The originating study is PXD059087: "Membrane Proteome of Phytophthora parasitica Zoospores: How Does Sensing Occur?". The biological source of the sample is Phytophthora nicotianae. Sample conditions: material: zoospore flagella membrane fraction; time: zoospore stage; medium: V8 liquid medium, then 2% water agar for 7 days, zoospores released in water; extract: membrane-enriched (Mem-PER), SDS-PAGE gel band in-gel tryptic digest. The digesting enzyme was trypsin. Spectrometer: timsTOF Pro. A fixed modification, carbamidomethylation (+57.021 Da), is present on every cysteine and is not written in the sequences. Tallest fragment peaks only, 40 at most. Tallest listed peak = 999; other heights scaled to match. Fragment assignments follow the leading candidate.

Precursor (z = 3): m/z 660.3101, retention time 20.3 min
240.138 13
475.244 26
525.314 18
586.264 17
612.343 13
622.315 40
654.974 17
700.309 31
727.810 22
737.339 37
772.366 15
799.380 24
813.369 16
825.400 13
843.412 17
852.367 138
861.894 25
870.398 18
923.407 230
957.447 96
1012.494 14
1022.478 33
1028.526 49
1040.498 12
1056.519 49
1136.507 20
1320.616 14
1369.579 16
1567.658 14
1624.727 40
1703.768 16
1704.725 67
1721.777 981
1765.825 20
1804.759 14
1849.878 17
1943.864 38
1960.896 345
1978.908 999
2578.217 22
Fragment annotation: y3 475.244; y4 622.315; y5 737.339; y6 852.367; y7 923.407; y8 1022.478; y9 1136.507; y12++ 727.810; y14 1624.727; y15 1721.777; y16 1849.878; b5 525.314; b6 612.343; b7 772.366; b8 843.412; b9 957.447; b10 1056.519; y15-H2O 1703.768; y15-NH3 1704.725; b2-H2O 240.138; b8-H2O 825.400; a10 1028.526; prec 1978.908; internal-PGLSCA 586.264
Best candidate: EKPGLSCANVADDFYHR - confident, 99%
Modifications: only the fixed ones
Calculated mass: 1977.9003 Da
Mass error: +4.1 ppm
Bonds covered: 13 of 16
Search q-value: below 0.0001
Precursor neutral mass: 1977.908 Da
Residues the ladder does not order: G4-L5, Y15-R17